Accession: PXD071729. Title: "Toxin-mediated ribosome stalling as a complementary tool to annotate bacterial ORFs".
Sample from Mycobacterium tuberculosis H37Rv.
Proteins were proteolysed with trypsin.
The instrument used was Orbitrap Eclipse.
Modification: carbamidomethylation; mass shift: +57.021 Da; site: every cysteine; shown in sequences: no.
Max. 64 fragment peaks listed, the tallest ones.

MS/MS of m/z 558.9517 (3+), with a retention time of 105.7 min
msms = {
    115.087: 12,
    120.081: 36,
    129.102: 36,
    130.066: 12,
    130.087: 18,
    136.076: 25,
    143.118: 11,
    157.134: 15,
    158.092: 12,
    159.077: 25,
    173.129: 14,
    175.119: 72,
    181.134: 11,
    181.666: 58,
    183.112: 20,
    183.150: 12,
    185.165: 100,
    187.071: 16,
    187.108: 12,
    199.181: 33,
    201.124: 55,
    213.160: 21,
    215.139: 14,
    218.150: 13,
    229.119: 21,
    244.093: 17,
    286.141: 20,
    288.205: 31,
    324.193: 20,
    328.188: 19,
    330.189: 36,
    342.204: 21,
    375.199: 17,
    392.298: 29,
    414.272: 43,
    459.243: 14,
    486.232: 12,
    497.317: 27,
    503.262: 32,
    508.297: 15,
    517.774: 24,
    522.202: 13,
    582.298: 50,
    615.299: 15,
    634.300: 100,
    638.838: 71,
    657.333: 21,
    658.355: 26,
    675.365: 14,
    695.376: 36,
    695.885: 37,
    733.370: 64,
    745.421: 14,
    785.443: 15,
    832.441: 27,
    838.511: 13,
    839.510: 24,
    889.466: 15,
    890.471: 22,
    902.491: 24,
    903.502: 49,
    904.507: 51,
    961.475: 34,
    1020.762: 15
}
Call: EVIADSVEVVMQAER 0.99
Modifications: none; Theoretical neutral mass: 1673.8294 Da; Precursor mass error: +2.3 ppm; Cleavages seen: 10 of 14; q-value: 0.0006; Protein: Dihydroxy-acid dehydratase (ilvD, P9WKJ5); Precursor neutral mass: 1673.833 Da; Residues the ladder does not order: E1-V2, A4-S6, A13-E14
Fragment assignments: y5 at 634.300, y1 at 175.119, y6 at 733.370, a2 at 201.124, y8 at 961.475, y4 at 503.262, y7 at 832.441, b2 at 229.119, b3 at 342.204, b3-H2O at 324.193, internal-VEV at 328.188, y3 at 375.199, b6 at 615.299, y4-NH3 at 486.232, y1-NH3 at 158.092